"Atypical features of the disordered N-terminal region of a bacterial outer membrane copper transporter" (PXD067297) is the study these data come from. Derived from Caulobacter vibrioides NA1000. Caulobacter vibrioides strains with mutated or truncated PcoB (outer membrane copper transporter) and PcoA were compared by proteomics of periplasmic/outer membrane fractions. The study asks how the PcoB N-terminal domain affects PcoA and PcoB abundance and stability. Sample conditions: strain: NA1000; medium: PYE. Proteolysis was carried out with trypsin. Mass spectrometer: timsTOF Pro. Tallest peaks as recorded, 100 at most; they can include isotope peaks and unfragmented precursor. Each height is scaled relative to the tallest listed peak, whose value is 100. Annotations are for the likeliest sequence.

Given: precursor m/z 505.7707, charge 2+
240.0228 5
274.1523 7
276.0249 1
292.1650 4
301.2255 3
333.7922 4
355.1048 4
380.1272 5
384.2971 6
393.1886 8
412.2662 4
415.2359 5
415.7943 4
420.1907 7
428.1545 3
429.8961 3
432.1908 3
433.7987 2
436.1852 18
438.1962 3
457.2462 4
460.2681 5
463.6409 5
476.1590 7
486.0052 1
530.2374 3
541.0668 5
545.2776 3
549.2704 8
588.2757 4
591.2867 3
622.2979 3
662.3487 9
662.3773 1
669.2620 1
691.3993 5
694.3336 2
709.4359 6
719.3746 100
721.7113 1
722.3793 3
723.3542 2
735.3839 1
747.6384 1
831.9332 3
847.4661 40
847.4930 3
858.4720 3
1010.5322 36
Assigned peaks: 436.1852 -> y3+ | 549.2704 -> y4+ | 662.3487 -> y5+ | 719.3746 -> y6+ | 847.4661 -> y7+ | 292.1650 -> b2+ | 735.3839 -> b6+ | 415.2359 -> y7-H2O++ | 274.1523 -> b2-H2O+ | 1010.5322 -> precursor+
Leading candidate: YKGIIC[+57.0215]EK
Confidence in the match: high
Modified residues: carbamidomethylation on C6
Calculated mass: 1009.5267 Da
Mass error: +0.2 ppm
Intensity explained: 62%
Observed mass: 1009.527 Da